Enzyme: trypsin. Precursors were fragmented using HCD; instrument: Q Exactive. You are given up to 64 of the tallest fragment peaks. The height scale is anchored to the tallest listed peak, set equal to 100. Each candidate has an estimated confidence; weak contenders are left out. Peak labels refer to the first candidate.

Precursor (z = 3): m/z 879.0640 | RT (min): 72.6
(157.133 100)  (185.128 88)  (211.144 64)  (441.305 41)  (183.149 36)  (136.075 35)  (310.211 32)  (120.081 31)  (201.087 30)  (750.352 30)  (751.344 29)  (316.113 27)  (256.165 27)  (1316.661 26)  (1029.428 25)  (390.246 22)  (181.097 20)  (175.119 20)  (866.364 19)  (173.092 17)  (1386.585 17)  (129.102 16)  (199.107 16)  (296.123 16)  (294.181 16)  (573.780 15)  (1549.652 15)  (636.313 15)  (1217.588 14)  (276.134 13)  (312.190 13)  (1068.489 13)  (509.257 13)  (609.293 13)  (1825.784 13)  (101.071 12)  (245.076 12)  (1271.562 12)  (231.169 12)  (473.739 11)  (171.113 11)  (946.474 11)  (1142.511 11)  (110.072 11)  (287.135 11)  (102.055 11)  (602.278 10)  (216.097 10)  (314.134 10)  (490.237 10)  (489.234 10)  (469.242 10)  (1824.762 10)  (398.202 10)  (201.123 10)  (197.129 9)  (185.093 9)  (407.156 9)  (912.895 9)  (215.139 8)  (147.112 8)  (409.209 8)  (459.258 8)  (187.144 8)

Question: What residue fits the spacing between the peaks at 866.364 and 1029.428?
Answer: The match is tyrosine (Y): gap 163.064, residue mass 163.063.

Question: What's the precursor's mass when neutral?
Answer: Computed: 2634.170 Da. Method: (m/z − 1.00728) × 3.

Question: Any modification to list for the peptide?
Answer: No reportable modification.

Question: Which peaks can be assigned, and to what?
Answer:
175.119  y1
390.246  y3
636.313  y5
751.344  y6
866.364  y7
1029.428  y8
1142.511  y9
1271.562  y10
1386.585  y11
1549.652  y12
1824.762  y14
912.895  y14 2+
1068.489  y17 2+
185.128  b2
256.165  b3
157.133  a2
171.113  PT-CO internal
173.092  AE-CO internal
181.097  PT-H2O internal
187.144  TI-CO internal
197.129  TI-H2O internal
199.107  PT internal
201.087  AE internal
215.139  TI internal
245.076  ED internal
276.134  FQ internal
294.181  PTI-H2O internal
296.123  DPT-H2O internal
312.190  PTI internal
314.134  DPT internal
316.113  AED internal
407.156  QYD internal
459.258  PTIF internal
101.071  Q immonium
102.055  E immonium
120.081  F immonium
136.075  Y immonium

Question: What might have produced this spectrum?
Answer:
* ALAEDPTIFQYDELYDDMDSKR | 0.99

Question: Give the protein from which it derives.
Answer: FI21110p1 (Dmel\CG15747, Q9VYE3), residues 70 to 91; number of other genes with the same peptide: 1.